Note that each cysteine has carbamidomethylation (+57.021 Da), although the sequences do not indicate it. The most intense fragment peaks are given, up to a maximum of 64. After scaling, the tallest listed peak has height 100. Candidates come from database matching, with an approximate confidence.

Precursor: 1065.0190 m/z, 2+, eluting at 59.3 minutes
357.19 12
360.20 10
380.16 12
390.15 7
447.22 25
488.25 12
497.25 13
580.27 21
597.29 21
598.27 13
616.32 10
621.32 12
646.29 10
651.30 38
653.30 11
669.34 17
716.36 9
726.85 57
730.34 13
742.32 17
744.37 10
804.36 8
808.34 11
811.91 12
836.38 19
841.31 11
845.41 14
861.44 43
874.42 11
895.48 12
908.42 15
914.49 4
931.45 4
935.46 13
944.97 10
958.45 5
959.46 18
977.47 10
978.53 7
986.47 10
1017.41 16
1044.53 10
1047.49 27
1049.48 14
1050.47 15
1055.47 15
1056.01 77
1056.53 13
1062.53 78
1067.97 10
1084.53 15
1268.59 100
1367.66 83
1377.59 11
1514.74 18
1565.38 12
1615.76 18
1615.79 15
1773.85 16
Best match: QNLSATFVN(+0.98)AFVNAGFGQDK (0.90)
PTMs: deamidation on N9
Error: +0.4 ppm
Matched intensity: 46%
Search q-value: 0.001
Order not fixed by the main ion series: Q1-L3, S4-A5, N9-F11, N13-A14, G15-F16, G17-K20
Explained peaks: 447.22 y4; 497.25 b5-NH3; 597.29 b6-H2O; 598.27 b6-NH3; 651.30 y6; 744.37 b7-H2O; 836.38 y8; 861.44 b8; 935.46 y9; 958.45 b9-H2O; 959.46 b9-NH3; 1056.01 precursor-H2O++; 1268.59 y12; 1367.66 y13; 1514.74 y14; 1615.79 y15; 1773.85 y17

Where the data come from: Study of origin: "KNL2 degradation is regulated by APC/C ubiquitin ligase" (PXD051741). The sample derives from Arabidopsis thaliana. Conditions of this sample: extract: IgG bead affinity purification, in-gel tryptic digest. Protein digestion was performed with trypsin. Mass spectrometer used: maXis.